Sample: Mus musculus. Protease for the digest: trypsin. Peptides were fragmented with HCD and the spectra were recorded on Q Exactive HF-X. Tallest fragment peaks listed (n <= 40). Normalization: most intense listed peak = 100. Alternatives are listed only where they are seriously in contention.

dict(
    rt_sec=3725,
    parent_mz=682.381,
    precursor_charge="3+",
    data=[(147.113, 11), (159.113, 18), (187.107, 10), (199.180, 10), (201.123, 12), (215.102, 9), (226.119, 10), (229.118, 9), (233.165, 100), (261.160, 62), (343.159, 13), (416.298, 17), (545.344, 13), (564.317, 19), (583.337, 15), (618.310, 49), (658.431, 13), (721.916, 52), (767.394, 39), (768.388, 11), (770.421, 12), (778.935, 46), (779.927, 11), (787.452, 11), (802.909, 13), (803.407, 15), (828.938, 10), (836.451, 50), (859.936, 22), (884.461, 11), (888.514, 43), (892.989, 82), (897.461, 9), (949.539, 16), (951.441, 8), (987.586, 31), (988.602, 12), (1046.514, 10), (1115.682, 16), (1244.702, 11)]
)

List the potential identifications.
FLIDNPTEKVTEIELRK
Match probability: 0.99
Other candidates: none

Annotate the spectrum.
a(2)	233.165
y(15)++	892.989
b(2)	261.160
y(12)++	721.916
y(14)++	836.451
y(13)++	778.935
y(7)	888.514
y(8)	987.586
y(3)	416.298
y(9)	1115.682
y(16)++	949.539
y(5)	658.431
y(4)	545.344
int. IDN	343.159
int. VT	201.123
y(13)-NH3++	770.421
y(1)	147.113
int. ID	229.118

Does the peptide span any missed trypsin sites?
Yes, 2; the enzyme did not cut after K9 and R16.

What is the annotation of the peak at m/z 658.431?
m/z 658.431 = y(5); the last 5 residues (IELRK), charge 1+.

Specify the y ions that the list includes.
y1, y3, y4, y5, y7, y8, y9, y12, y13, y14, y15 and y16.

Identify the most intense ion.
m/z 233.165 is due to a(2), that is, the first 2 residues (FL), charge 1+, minus CO.